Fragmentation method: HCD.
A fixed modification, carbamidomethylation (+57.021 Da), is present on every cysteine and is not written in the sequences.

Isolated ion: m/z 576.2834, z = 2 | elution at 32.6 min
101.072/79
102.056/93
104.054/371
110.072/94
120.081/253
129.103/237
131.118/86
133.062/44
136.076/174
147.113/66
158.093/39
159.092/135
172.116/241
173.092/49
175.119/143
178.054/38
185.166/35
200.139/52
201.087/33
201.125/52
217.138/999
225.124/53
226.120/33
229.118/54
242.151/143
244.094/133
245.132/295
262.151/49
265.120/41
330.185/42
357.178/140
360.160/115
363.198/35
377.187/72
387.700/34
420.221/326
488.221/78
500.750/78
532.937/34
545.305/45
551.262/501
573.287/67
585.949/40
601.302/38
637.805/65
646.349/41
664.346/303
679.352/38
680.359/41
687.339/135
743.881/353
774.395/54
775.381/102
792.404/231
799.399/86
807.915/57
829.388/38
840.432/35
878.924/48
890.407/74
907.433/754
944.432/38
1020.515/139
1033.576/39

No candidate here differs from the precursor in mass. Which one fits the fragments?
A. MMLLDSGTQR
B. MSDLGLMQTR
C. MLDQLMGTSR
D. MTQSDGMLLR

MLDQLMGTSR, labeled C. How many b and y ions does each candidate match? 2 for A, 2 for B, 14 for C and 2 for D.

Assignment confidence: near certain, 99%
Fragment assignments:
ion	m/z
immonium Q	101.072
immonium M	104.054
y1-NH3	158.093
y1	175.119
internal LD-CO	201.125
a2	217.138
internal LD	229.118
internal QL	242.151
internal DQ	244.094
b2	245.132
y2	262.151
internal LDQ	357.178
b3	360.160
y3	363.198
y7-H2O^2	387.700
y4	420.221
b4	488.221
y5	551.262
b5	601.302
y6	664.346
y7-H2O	774.395
y7-NH3	775.381
y7	792.404
b8	890.407
y8	907.433
y9	1020.515